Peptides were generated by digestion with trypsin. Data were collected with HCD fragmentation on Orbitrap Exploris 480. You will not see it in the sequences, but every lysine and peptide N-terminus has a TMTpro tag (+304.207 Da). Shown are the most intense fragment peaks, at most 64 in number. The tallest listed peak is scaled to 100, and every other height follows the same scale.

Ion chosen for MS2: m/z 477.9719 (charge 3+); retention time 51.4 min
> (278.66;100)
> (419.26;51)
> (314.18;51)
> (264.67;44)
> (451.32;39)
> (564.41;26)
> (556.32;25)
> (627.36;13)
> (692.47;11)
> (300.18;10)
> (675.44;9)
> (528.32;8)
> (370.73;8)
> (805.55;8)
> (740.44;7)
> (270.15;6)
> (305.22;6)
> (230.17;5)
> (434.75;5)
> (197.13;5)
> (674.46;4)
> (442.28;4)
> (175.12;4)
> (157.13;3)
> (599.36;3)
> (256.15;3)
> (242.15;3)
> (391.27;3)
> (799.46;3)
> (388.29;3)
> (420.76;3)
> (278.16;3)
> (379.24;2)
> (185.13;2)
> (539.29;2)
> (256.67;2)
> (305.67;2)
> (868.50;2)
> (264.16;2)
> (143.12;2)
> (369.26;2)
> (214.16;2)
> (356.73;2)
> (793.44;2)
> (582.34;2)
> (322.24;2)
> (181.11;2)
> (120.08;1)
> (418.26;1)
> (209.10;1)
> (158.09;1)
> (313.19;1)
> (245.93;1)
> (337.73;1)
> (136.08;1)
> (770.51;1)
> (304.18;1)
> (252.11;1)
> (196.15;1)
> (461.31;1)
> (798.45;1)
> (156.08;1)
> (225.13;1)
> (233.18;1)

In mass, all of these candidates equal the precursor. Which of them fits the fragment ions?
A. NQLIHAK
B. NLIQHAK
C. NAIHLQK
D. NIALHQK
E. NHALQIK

Answer: E

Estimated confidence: almost certain
Assignments: 157.13 [AL-CO internal], 181.11 [HA-CO internal], 185.13 [AL internal], 209.10 [HA internal], 214.16 [LQ-CO internal], 242.15 [LQ internal], 270.15 [b2-NH3++], 278.66 [b2++], 305.22 [whole tag], 305.67 [b3-NH3++], 313.19 [ALQ internal], 314.18 [b3++], 370.73 [b4++], 391.27 [a1], 419.26 [b1], 434.75 [b5++], 451.32 [y1], 528.32 [a2], 539.29 [b2-NH3], 556.32 [b2], 564.41 [y2], 599.36 [a3], 627.36 [b3], 674.46 [y3-H2O], 675.44 [y3-NH3], 692.47 [y3], 740.44 [b4], 805.55 [y4], 868.50 [b5]